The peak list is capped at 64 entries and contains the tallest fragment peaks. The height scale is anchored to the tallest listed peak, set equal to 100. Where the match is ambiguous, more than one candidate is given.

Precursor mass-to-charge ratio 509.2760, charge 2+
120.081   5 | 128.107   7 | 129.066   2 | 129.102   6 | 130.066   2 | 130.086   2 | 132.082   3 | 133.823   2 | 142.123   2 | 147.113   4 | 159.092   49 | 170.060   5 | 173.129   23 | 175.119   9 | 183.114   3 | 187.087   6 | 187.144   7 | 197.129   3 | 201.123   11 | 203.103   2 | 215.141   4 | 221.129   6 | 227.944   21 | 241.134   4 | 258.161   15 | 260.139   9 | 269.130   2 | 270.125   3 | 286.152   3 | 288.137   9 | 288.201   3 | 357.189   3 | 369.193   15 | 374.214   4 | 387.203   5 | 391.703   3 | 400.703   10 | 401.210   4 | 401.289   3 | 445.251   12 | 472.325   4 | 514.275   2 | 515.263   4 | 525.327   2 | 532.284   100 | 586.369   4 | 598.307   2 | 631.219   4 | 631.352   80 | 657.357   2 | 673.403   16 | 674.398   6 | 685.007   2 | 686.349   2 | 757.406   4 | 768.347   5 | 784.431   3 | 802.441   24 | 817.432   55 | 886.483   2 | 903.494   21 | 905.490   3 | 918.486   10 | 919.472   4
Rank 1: VTWVSAQAR
Certainty: 90%
Other possibilities: none
Calculated mass: 1016.5403 Da
Explained intensity: 64%
Bonds covered: 7 of 8
Residues the ladder does not order: Q7-A8
Matched peaks: imm. W 159.09, a2 173.13, y1 175.12, b2-H2O 183.11, b2 201.12, int(TW-CO) 260.14, int(TW-H2O) 270.13, int(TW) 288.14, y3-NH3 357.19, b3-H2O 369.19, y3 374.21, b3 387.20, y7-NH3++ 400.70, y4 445.25, y5-H2O 514.28, y5-NH3 515.26, y5 532.28, y6 631.35, y7 817.43, y8 918.49

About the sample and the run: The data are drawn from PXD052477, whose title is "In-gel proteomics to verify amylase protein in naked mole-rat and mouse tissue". Organisms in this study: Mus musculus and Heterocephalus glaber. Experimental condition: extract: in-gel tryptic digest. Digested with trypsin. Peptides were fragmented with HCD and the spectra were recorded on Orbitrap Exploris 480.